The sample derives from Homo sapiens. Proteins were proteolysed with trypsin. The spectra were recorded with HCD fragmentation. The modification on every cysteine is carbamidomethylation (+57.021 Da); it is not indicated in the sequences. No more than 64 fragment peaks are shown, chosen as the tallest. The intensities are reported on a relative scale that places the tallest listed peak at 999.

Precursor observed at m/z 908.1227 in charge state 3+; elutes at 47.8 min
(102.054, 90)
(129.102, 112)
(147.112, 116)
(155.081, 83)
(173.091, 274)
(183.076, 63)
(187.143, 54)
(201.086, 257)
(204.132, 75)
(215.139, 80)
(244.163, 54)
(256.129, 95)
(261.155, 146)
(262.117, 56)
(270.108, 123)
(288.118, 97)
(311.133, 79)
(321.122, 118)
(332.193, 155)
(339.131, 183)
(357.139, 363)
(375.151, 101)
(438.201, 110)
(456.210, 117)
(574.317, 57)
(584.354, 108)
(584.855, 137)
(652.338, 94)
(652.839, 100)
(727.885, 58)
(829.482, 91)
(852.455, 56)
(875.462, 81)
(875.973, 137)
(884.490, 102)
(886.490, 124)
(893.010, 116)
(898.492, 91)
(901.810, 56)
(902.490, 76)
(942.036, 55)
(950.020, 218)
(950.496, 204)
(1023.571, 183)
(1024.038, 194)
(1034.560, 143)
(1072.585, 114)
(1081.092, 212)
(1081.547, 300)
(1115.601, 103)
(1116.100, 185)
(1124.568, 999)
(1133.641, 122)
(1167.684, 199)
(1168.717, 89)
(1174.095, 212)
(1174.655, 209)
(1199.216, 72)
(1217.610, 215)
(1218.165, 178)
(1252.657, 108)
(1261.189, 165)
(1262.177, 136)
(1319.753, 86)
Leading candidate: EASSVSDFNQNFEVPNRIIEIANK via the M+1 peak
ID confidence: good
PTMs: none | Molecular formula: C118H185N33O41 | Calculated monoisotopic mass: 2720.3406 Da | Observed mass: 2721.346 Da (M+1 peak)
Ion assignments:
- y1, 147.11
- y2, 261.16
- y3, 332.19
- y5, 574.32
- y10, 1167.68
- y19^2, 1124.57
- y20^2, 1174.10
- y21^2, 1217.61
- b2, 201.09
- b3, 288.12
- b4, 375.15
- y1-H2O, 129.10
- b2-H2O, 183.08
- b3-H2O, 270.11
- b4-H2O, 357.14
- b5-H2O, 456.21
- a1, 102.05
- a2, 173.09
- int(FN), 262.12